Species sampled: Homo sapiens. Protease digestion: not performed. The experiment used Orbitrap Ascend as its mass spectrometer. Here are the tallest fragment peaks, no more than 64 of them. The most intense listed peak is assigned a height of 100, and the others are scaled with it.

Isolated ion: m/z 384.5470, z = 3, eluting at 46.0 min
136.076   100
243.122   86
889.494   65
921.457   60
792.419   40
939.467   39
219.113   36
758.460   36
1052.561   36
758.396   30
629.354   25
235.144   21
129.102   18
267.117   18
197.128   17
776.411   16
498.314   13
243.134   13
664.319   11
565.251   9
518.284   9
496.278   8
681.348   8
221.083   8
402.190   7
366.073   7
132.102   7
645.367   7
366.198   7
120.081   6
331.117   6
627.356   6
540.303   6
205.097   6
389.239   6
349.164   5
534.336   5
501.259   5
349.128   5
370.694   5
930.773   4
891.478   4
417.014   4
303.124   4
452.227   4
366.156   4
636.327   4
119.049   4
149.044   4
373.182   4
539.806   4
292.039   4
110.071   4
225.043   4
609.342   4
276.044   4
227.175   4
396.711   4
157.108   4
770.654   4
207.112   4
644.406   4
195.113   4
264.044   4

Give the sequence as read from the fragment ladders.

With a charge of 3+, the precursor at m/z 384.5470 amounts to 1150.619 Da as a neutral molecule.

y ladder, starting at 19.018 for water plus a proton, read from the C-terminus:
y1 132.102: +113.084 = L/I
y3 389.239: +257.137 = a gap consistent with E + K, or R + T
y5 644.406: +255.167 = a gap consistent with R + V
y6 758.460: +114.054 = N
y7 889.494: +131.034 = M
y8 1052.561: +163.067 = Y
Delta (MH+ - last y): 99.07 = V

b series, N-terminal end first, starting from the mass of a proton (1.007):
b? 664.319: +663.312 = residues not identified by this step
b? 891.478: +227.159 = a gap consistent with K + V
From the last b ion to the whole peptide (MH+, less water): 242.14 = a gap consistent with E + L/I, or K + N

Across the two ladders, b 664.319 to the complement of y 644.406: 156.09 = R
Across the two ladders, b 664.319 to the complement of y 389.239: 99.08 = V
Across the two ladders, b 891.478 to the complement of y 389.239: 128.08 = K
Across the two ladders, b 891.478 to the complement of y 132.102: 129.05 = E

The match is VYMNRVKEI (calculated mass 1150.617 Da). These steps cannot tell L from I.

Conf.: 99%
Peak assignments: 132.102 = y1, 389.239 = y3, 644.406 = y5, 758.460 = y6, 889.494 = y7, 1052.561 = y8, 664.319 = b5, 891.478 = b7, 243.134 = y2-18, 235.144 = a2, 636.327 = a5, 402.190 = internal MNR, 498.314 = internal NRVK, 501.259 = internal MNRV, 565.251 = internal YMNR, 136.076 = immonium Y